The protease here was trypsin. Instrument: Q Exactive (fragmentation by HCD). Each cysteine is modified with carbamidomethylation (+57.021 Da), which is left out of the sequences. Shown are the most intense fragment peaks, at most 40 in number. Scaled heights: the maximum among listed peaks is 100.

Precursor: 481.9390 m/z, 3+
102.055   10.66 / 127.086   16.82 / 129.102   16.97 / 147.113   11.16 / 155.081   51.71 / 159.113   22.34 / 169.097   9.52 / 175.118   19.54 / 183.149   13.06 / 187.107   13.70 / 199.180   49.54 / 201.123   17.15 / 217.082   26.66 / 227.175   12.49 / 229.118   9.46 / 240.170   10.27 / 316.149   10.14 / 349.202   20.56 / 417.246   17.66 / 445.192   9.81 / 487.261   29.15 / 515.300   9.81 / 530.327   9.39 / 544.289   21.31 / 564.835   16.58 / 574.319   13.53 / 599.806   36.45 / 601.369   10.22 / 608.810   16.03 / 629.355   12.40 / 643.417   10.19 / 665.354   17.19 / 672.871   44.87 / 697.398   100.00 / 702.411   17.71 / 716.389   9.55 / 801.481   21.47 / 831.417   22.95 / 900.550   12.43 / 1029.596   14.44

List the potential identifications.
VSEVEVVKLENAK, 99%

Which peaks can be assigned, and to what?
Imm-E: 102.055
y1-H2O: 129.102
y1: 147.113
a2: 159.113
b2-H2O: 169.097
b2: 187.107
y2-NH3: 201.123
b3: 316.149
int(SEVE): 445.192
y9++: 515.300
y10++: 564.835
y5: 574.319
y11++: 629.355
y12++: 672.871
y6: 702.411
y7: 801.481
y8: 900.550
y9: 1029.596

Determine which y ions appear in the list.
y1, y5, y6, y7, y8, y9, y10, y11 and y12.

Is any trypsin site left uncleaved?
Missed sites: 1, after K8.

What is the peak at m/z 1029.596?
Ion: y9. m/z: 1029.596. Corresponds to the last 9 residues (EVVKLENAK), charge 1+.

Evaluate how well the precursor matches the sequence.
The calculated m/z is 481.9400, so the error is -2.0 ppm.